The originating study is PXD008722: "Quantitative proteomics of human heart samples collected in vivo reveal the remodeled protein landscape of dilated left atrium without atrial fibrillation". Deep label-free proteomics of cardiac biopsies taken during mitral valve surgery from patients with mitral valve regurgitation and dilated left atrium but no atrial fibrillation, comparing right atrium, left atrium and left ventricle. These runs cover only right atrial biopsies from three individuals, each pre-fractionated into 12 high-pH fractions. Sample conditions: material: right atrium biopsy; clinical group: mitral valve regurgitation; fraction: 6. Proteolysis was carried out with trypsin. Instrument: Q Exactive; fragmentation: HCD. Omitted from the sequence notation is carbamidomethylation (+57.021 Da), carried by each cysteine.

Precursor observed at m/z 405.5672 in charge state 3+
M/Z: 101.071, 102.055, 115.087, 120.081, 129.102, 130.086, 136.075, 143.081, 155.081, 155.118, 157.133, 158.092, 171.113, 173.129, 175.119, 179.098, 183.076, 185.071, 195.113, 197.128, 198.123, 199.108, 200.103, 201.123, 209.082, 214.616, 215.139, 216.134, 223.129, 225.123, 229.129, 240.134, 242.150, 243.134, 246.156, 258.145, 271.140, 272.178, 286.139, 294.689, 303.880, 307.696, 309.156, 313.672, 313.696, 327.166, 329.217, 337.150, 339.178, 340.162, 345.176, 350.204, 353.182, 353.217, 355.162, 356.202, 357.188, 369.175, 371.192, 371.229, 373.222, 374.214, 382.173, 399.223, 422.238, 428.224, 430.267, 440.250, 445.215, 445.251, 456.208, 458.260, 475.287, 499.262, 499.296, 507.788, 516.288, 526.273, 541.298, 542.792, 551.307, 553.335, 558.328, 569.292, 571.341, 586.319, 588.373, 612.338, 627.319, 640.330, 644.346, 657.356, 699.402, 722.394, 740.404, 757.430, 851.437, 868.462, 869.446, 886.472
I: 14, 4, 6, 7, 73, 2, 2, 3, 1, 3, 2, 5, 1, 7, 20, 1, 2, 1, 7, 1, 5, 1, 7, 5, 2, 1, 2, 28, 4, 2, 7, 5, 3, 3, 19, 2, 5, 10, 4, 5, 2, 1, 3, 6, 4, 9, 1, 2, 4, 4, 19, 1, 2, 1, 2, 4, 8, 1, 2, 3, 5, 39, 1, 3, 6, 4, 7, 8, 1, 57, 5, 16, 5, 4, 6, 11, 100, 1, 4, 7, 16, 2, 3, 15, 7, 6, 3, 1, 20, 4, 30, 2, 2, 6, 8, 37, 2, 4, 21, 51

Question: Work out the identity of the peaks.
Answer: 175.12 y1 +R | 246.16 y2 +A | 374.21 y3 +Q | 445.25 y4 +A | 223.13 y4^2+ | 516.29 y5 +A | 644.35 y6 +Q | 757.43 y7 +L | 886.47 y8 +E | 507.79 y9^2+ +K | 551.31 y10^2+ +S | 201.12 b2 +LS | 329.22 b3 +K | 458.26 b4 +E | 571.34 b5 +L | 699.40 b6 +Q | 350.20 b6^2+ | 158.09 y1-NH3 | 229.13 y2-NH3 | 356.20 y3-H2O | 357.19 y3-NH3 | 179.10 y3-NH3^2+ | 428.22 y4-NH3 | 214.62 y4-NH3^2+ | 499.26 y5-NH3 | 627.32 y6-NH3 | 740.40 y7-NH3 | 868.46 y8-H2O | 869.45 y8-NH3 | 542.79 y10-NH3^2+ | 440.25 b4-H2O | 553.34 b5-H2O | 173.13 a2 | 430.27 a4 | 115.09 int AA-CO | 143.08 int AA | 198.12 int SK-H2O | 200.10 int QA | 215.14 int EL-CO | 216.13 int SK | 225.12 int EL-H2O | 240.13 int KE-H2O | 242.15 int LQ | 243.13 int EL | 258.15 int KE | 271.14 int QAA | 327.17 int SKE-H2O | 345.18 int SKE | 353.18 int ELQ-H2O | 353.22 int KEL-H2O | 371.19 int ELQ | 371.23 int KEL | 101.07 Q immonium | 102.06 E immonium

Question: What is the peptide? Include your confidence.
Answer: LSKELQAAQAR
Probability: 99%

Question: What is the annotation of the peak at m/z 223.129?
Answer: Peak m/z 223.129 -> y4^2+: the last 4 residues (AQAR), charge 2+.

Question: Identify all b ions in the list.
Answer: b2, b3, b4, b5 and b6.

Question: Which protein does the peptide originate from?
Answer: Apolipoprotein E (APOE, P02649), residues 111 to 121.